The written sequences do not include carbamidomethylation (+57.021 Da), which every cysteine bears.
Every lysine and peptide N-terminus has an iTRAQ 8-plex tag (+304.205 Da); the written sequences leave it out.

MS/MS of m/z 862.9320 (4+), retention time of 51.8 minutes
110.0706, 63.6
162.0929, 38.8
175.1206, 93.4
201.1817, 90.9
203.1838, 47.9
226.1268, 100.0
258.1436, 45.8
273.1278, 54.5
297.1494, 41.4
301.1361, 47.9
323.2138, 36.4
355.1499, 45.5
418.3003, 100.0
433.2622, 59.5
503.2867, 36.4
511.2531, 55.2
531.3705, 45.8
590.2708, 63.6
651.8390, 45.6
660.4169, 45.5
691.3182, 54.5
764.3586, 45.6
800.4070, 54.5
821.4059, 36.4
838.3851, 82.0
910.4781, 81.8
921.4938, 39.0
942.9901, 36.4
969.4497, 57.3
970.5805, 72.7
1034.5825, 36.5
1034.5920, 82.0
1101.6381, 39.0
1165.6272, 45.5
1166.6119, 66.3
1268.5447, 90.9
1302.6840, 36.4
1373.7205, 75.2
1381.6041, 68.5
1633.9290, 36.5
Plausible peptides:
1. LLEM[Oxidation]NLMHAPQVADAILGNQMFTHYDR, probability 99%
Mods: oxidation on M4
Theoretical neutral mass: 3447.7044 Da
Matched intensity: 49%
Residues whose order the peaks leave open: M4-N5, P10-I16, G18-M21, H24-D26
Identified fragments: immonium H = 110.0706, y1 = 175.1206, b1 = 418.3003, int PQVAD = 511.2531, b2 = 531.3705, y4 = 590.2708, b8(2+) = 651.8390, b3 = 660.4169, y5 = 691.3182, y6 = 838.3851, b5 = 921.4938, b6-CH4SO = 970.5805, b6 = 1034.5825, b7 = 1165.6272, y10 = 1268.5447, b8 = 1302.6840, b9 = 1373.7205, y11 = 1381.6041

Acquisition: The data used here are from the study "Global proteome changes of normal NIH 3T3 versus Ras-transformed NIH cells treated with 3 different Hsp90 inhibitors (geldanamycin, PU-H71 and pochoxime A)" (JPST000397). Origin (species): Mus musculus. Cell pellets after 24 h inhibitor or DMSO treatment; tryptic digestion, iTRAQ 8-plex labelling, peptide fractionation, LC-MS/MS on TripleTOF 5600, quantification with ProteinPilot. The sample: material: cultured fibroblast cells; time: 24 h treatment; medium: DMEM with 10% fetal bovine serum; mixed in run: normal NIH-3T3 and Ras-transformed NIH-3T3 cells treated with vehicle (DMSO), geldanamycin, PU-H71 or pochoxime A. Proteins were digested with trypsin. Spectrometer: TripleTOF 5600.